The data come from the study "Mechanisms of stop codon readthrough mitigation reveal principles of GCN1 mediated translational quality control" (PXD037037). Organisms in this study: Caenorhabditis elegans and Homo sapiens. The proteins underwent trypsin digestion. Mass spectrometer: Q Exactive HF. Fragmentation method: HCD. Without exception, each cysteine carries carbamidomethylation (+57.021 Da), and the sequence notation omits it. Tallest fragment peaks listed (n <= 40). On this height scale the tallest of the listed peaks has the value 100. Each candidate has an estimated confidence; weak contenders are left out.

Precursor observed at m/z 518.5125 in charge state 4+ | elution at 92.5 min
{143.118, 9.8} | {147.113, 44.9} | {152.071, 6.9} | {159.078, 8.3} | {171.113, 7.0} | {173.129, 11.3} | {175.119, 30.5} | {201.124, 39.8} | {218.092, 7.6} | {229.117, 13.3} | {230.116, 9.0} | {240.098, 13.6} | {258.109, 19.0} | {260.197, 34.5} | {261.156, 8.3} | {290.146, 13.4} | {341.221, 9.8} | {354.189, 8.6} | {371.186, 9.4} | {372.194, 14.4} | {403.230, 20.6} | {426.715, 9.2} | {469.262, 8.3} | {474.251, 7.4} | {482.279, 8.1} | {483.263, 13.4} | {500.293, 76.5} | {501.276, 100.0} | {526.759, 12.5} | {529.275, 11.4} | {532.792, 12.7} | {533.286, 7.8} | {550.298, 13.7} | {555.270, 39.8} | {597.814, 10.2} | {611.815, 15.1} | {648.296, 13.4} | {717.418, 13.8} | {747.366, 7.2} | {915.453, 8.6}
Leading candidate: VRGTDVESAHGIPSDFLDR (confidence 0.99)
PTMs: none | Chemical formula: C88H139N27O31 | Calculated mass: 2070.0130 Da | Precursor mass error: +3.8 ppm | Share of listed intensity explained: 38% | Backbone bonds with an ion: 9 of 18 | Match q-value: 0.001 | From protein: RuvB-like 2 (ruvb-2, Q9GZH2) | Organism: Caenorhabditis elegans | Order not fixed by the main ion series: V1-D5, V6-A9, P13-D15
Fragment assignments: 175.119 -> y1, 290.146 -> y2, 403.230 -> y3, 501.276 -> a5, 526.759 -> b10++, 529.275 -> b5, 550.298 -> y4, 555.270 -> b11++, 611.815 -> b12++, 648.296 -> y5-NH3, 915.453 -> b9